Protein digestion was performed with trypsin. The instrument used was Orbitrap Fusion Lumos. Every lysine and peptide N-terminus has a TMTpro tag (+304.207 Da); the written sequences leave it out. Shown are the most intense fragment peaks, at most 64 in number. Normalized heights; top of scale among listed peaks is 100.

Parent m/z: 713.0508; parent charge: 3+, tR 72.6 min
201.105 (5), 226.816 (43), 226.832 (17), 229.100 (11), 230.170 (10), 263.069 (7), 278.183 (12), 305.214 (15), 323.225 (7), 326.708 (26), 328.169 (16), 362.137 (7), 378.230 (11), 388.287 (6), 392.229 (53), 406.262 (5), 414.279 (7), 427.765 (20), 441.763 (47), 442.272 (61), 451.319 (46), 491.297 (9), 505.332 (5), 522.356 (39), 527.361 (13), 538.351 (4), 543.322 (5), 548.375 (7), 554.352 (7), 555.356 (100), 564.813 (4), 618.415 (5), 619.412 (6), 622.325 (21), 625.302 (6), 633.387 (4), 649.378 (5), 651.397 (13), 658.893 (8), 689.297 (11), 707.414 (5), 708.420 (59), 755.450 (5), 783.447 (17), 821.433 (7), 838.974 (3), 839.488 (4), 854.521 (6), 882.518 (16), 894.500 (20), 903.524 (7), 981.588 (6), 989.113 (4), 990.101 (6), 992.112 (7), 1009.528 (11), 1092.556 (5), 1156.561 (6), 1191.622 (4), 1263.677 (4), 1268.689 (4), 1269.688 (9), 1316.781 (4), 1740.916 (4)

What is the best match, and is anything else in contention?
1. HIPMVVM[+15.9949]DWGEAK (prob. 99%)

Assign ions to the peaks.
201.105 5 int(PM-CO)
226.816 43 ?
226.832 17 ?
229.100 11 int(PM)
230.170 10 ?
263.069 7 int(M[+15.9949]D)
278.183 12 b2^2
305.214 15 intact tag
323.225 7 ?
326.708 26 b3^2
328.169 16 int(PMV)
362.137 7 int(VM[+15.9949]D)
378.230 11 ?
388.287 6 ?
392.229 53 b4^2
406.262 5 ?
414.279 7 a1
427.765 20 ?
441.763 47 b5^2
442.272 61 b1
451.319 46 y1
491.297 9 b6^2
505.332 5 y2-NH3
522.356 39 y2
527.361 13 a2
538.351 4 ?
543.322 5 ?
548.375 7 ?
554.352 7 ?
555.356 100 b2
564.813 4 b7^2
618.415 5 ?
619.412 6 ?
622.325 21 b8^2
625.302 6 ?
633.387 4 y3-H2O
649.378 5 ?
651.397 13 y3
658.893 8 ?
689.297 11 int(PMVVM[+15.9949]D)
707.414 5 ?
708.420 59 y4
755.450 5 a4
783.447 17 b4
821.433 7 ?
838.974 3 ?
839.488 4 ?
854.521 6 a5
882.518 16 b5
894.500 20 y5
903.524 7 ?
981.588 6 b6
989.113 4 ?
990.101 6 ?
992.112 7 ?
1009.528 11 y6
1092.556 5 y7-CH4SO
1156.561 6 y7
1191.622 4 ?
1263.677 4 ?
1268.689 4 ?
1269.688 9 ?
1316.781 4 ?
1740.916 4 ?